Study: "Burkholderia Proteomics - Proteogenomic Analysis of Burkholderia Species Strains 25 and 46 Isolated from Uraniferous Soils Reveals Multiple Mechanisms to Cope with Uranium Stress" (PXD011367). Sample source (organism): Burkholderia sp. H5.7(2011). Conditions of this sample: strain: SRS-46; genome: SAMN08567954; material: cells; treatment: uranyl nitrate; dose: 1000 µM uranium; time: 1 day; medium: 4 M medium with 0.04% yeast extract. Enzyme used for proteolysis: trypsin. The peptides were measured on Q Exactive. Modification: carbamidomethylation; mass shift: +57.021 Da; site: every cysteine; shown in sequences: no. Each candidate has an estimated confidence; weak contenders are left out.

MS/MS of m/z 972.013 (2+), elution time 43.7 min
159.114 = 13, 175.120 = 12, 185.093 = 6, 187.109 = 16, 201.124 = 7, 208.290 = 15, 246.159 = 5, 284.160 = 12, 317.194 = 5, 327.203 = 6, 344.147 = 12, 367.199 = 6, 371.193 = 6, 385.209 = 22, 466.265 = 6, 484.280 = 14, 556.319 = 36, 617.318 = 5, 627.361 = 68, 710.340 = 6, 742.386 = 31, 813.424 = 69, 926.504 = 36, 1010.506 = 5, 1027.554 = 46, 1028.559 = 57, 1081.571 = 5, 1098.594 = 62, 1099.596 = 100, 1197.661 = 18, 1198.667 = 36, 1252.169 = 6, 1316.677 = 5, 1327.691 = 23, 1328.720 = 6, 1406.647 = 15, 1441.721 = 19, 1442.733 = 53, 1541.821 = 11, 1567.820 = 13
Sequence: LSTTVDEVATLADAPAAAAR
Est. probability: 0.99
Chemical formula: C82H139N23O31 | Calculated monoisotopic mass: 1942.0007 Da | Share of listed intensity explained: 61% | Observed mass: 1942.011 Da | Residues the ladder does not order: L1-S2, T3-V5, P15-A17
Peaks accounted for: 175.120 [y1]; 201.124 [b2]; 246.159 [y2]; 284.160 [b3-H2O]; 317.194 [y3]; 344.147 [internal-VDE]; 371.193 [internal-LADA]; 385.209 [b4-H2O]; 484.280 [b5-H2O]; 556.319 [y6]; 617.318 [b6]; 627.361 [y7]; 742.386 [y8]; 813.424 [y9]; 926.504 [y10]; 1027.554 [y11]; 1028.559 [y11 M+1]; 1081.571 [y12-NH3]; 1098.594 [y12]; 1197.661 [y13]; 1441.721 [y15]